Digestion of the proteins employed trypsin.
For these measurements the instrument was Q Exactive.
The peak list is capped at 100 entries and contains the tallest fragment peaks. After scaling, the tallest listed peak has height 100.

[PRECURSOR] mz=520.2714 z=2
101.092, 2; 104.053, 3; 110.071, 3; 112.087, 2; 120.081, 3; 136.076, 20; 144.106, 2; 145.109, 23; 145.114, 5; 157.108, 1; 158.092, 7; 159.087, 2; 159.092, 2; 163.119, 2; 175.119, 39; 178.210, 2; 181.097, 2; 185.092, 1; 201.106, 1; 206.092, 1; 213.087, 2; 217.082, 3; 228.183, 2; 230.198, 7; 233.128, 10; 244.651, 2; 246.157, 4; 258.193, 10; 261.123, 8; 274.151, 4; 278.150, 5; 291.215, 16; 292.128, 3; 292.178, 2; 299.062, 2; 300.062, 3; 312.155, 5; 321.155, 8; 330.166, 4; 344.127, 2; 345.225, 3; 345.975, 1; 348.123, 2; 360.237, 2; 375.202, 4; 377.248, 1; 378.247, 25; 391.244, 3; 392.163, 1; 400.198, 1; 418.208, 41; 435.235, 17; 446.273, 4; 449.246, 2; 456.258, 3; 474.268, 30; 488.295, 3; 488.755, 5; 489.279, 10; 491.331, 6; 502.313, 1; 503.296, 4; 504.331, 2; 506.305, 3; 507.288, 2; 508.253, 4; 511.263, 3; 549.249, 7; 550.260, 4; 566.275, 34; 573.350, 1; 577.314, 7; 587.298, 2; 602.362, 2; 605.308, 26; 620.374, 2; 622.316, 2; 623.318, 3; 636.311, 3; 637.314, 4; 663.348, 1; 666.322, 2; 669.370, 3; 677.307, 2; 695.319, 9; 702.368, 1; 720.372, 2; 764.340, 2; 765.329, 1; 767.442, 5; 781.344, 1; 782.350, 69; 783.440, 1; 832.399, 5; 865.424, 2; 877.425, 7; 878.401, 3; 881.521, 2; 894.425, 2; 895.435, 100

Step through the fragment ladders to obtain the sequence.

Precursor m/z 520.2714, charge 2+, neutral mass 1038.528 Da.

y ions in order from the C-terminus, measured from water plus a proton (19.018):
y1 175.119: +156.101 = R
y3 435.235: +260.116 = maybe L/I + M(+15.99), or P + Y; order not shown
y4 566.275: +131.040 = M
y5 695.319: +129.044 = E
y6 782.350: +87.031 = S
Going from the last y ion to the whole peptide (MH+): 257.19 = L/I with the terminal +144.10

For the b series, read from the N-terminus and start from a proton (1.007):
b1 258.193: +257.186 = L/I with the terminal +144.10
b2 345.225: +87.032 = S
b3 474.268: +129.043 = E
b4 605.308: +131.040 = M
b5 702.368: +97.060 = P
b6 865.424: +163.056 = Y
Subtract the last b ion from the whole peptide (MH+, less water): 156.10 = R

The peptide that matches is [+144.1021]-LSEMPYR, with a calculated mass of 1038.529 Da. These steps cannot tell L from I.

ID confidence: firm, 99%
Fragment matches:
| m/z | ion |
|---|---|
| 782.350 | y6 |
| 418.208 | y3-NH3 |
| 175.119 | y1 |
| 566.275 | y4 |
| 474.268 | b3 |
| 605.308 | b4 |
| 145.109 | cleaved tag |
| 136.076 | immonium Y |
| 435.235 | y3 |
| 233.128 | internal PY-CO |
| 258.193 | b1 |
| 695.319 | y5 |
| 321.155 | y2-NH3 |
| 261.123 | internal PY |
| 230.198 | a1 |
| 158.092 | y1-NH3 |
| 549.249 | y4-NH3 |
| 577.314 | a4 |
| 446.273 | a3 |
| 511.263 | prec-H2O(2+) |
| 217.082 | internal SE |
| 456.258 | b3-H2O |
| 345.225 | b2 |
| 104.053 | immonium M |
| 587.298 | b4-H2O |
| 764.340 | y6-H2O |
| 865.424 | b6 |
| 112.087 | immonium R-NH3 |
| 677.307 | y5-H2O |
| 348.123 | internal SEM |
| 702.368 | b5 |
| 157.108 | y1-H2O |
| 392.163 | internal MPY |
| 765.329 | y6-NH3 |